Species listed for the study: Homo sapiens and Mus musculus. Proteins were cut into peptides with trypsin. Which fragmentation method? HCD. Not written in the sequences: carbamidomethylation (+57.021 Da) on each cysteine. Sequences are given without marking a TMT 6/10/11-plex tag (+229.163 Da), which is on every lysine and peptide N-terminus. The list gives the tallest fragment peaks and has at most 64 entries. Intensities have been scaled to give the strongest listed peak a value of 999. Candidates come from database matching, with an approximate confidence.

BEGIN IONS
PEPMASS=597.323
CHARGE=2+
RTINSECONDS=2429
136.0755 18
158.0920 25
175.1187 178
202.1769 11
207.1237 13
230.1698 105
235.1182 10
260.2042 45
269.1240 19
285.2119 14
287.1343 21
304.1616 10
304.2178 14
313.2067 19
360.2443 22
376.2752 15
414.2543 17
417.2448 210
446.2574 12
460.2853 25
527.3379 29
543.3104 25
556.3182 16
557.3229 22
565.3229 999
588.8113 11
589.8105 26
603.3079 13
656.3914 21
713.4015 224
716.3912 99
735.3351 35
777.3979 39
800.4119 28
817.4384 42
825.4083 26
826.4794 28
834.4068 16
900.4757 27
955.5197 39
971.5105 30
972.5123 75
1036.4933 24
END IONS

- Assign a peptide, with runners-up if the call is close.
  M(+15.99)TLADIER
Posterior probability: 99%

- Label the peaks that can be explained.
  158.0920 is y1-17; 175.1187 is y1; 230.1698 is intact tag; 287.1343 is y2-17; 304.1616 is y2; 414.2543 is b2-64; 417.2448 is y3; 527.3379 is b3-64; 565.3229 is precursor-64(2+); 588.8113 is precursor-17(2+); 603.3079 is y5; 713.4015 is b5-64; 716.3912 is y6; 777.3979 is b5; 800.4119 is y7-17; 817.4384 is y7; 826.4794 is b6-64

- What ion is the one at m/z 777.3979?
  The peak at m/z 777.3979 belongs to b5, i.e. the first 5 residues (MTLAD), charge 1+.

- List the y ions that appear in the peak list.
  y1, y2, y3, y5, y6 and y7.

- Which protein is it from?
  Electrogenic aspartate/glutamate antiporter SLC25A13, mitochondrial (SLC25A13, Q9UJS0, Homo sapiens), residues 285 to 292 (not unique: other genes encoding it, 1).

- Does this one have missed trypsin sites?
  The peptide contains none.